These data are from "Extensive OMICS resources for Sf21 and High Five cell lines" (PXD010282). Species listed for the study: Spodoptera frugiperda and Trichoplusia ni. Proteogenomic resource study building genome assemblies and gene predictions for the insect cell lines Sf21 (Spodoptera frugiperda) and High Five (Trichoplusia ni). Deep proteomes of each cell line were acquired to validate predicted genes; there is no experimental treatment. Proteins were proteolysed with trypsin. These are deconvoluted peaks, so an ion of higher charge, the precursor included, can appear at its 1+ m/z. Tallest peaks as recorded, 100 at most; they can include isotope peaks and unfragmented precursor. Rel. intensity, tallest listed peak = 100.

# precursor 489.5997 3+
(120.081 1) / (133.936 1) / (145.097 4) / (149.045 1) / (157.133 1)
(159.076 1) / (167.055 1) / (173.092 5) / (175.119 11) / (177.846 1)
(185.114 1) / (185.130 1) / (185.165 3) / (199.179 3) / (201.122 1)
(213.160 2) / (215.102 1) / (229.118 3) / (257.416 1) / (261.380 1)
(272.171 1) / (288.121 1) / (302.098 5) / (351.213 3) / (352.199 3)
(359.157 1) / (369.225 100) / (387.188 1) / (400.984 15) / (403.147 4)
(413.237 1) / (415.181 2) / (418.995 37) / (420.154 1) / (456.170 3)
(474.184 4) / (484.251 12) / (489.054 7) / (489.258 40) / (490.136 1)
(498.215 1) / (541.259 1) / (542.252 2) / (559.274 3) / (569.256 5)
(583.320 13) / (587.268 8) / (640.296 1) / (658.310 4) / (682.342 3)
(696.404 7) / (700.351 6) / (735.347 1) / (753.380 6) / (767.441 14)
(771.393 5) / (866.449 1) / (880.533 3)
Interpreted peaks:
mz,ion
369.225,y3
767.441,y7
583.320,y5
484.251,y4
175.119,y1
587.268,b6
696.404,y6
753.380,b8-H2O
700.351,b7
771.393,b8
569.256,b6-H2O
302.098,internal GED
173.092,b2
145.097,a2
474.184,b5
403.147,internal TGED
682.342,b7-H2O
559.274,a6
352.199,y3-NH3
229.118,internal DI
456.170,b5-H2O
185.165,internal IV-CO
351.213,y3-H2O
880.533,y8
415.181,internal GEDI
213.160,internal IV
157.133,internal IA-CO
272.171,y2
215.102,internal VD
185.130,internal IA
359.157,b4
185.114,y3^2
288.121,internal TGE
413.237,internal DIIA
201.122,internal DI-CO
159.076,internal TG
Matches:
1. ATGEDIIAIVDPPR, very high
Modifications: none | Molecular formula: C64H107N17O22 | Precursor error: -0.3 ppm | Species: Trichoplusia ni | Neutral mass: 1465.777 Da